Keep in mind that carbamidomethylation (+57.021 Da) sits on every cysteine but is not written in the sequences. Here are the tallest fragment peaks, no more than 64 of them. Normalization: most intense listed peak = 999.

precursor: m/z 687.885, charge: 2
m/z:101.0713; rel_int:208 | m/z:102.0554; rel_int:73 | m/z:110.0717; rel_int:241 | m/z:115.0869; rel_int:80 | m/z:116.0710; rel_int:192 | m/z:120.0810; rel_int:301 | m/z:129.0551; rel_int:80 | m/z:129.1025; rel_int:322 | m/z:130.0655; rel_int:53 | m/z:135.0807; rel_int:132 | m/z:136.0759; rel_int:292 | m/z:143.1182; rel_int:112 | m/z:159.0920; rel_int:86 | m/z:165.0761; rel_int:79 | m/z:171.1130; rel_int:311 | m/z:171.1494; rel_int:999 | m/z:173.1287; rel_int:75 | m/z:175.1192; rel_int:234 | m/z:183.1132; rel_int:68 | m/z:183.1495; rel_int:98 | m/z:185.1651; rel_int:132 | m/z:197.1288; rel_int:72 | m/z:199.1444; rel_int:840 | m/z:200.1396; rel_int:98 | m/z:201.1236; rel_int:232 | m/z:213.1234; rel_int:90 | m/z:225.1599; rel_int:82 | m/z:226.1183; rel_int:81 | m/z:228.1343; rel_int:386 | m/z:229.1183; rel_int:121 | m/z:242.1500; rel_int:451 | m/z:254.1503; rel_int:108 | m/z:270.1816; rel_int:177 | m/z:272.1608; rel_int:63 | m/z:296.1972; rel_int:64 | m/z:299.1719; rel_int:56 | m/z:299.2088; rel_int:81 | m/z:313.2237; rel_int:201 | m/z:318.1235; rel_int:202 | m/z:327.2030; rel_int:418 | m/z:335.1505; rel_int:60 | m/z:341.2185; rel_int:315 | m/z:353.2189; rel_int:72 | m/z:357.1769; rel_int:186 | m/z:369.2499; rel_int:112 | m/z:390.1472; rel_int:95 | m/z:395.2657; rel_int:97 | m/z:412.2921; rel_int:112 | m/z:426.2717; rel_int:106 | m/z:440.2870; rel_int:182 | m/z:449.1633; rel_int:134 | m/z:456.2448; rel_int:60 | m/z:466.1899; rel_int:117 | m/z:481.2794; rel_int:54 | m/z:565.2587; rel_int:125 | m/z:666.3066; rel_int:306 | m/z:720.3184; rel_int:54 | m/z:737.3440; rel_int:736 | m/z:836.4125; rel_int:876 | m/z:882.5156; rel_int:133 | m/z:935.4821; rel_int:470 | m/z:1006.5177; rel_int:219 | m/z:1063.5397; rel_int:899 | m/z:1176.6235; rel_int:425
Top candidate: VVIGAVVATVMCR
Confidence in the match: confident, 99%
Other contenders: none found
PTMs: only the fixed ones
Formula: C59H107N17O16S2
Calculated mass: 1373.7523 Da
Share of listed intensity explained: 70%
Measured neutral mass: 1373.755 Da
Residues whose order the peaks leave open: none
Matched peaks: 143.1182 int(IG-28), 171.1130 int(IG), 171.1494 a2, 173.1287 int(TV-28), 175.1192 y1, 183.1132 int(TV-18), 199.1444 b2, 201.1236 int(TV), 228.1343 int(GAV), 242.1500 int(IGA), 254.1503 int(VAT-18), 270.1816 int(VIG), 272.1608 int(VAT), 318.1235 y2-17, 327.2030 int(GAVV), 335.1505 y2, 341.2185 int(VIGA), 369.2499 b4, 412.2921 a5, 440.2870 b5, 449.1633 y3-17, 466.1899 y3, 565.2587 y4, 666.3066 y5, 720.3184 y6-17, 737.3440 y6, 836.4125 y7, 935.4821 y8, 1006.5177 y9, 1063.5397 y10, 1176.6235 y11

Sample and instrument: The sample was taken from Homo sapiens. Conditions of this sample: strain: EBV-transformed B-lymphoblastoid cell line; material: cells; medium: RPMI with 10% fetal calf serum; extract: HLA-DQ bound peptides, anti-DQ affinity purification and acid elution; method: nano-LC C18, Q Exactive data-dependent acquisition, positive mode. The spectra were recorded with HCD fragmentation.